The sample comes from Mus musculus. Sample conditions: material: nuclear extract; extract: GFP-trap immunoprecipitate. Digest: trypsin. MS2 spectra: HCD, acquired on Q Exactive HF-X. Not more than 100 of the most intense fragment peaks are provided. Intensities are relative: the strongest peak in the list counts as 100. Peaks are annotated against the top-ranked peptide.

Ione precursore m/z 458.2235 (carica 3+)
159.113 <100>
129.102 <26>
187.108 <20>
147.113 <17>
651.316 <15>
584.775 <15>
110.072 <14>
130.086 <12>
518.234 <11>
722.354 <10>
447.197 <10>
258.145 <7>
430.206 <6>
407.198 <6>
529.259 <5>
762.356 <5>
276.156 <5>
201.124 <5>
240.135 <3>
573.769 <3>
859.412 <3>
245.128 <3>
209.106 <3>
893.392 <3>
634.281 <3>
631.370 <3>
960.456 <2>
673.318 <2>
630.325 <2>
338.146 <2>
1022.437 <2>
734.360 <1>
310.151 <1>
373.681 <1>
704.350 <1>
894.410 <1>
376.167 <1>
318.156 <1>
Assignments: y_1+ +K 147.11, y_2+ +E 276.16, y_3+ +M 407.20, y_7+ 859.41, y_7++ 430.21, y_8+ +T 960.46, y_9++ +P 529.26, b_2+ +SV 187.11, b_6+ 651.32, b_7+ +A 722.35, y_1-H2O+ 129.10, y_1-NH3+ 130.09, y_2-H2O+ 258.15, y_5-NH3+ 634.28, y_10-H2O++ 584.78, b_7-H2O+ 704.35, a_2+ 159.11, int PF 245.13, int THA 310.15, int PFM 376.17, immonium H 110.07
Best hit: SVEPTHAPFMEK
Confidence: confident, 99%
PTMs: none
Elemental formula: C61H93N15O19S
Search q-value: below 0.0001
Source protein: Microtubule-actin cross-linking factor 1, isoforms 6/7 (Macf1, Q69ZZ9)
Protein positions: 2865-2876
Neutral mass: 1371.649 Da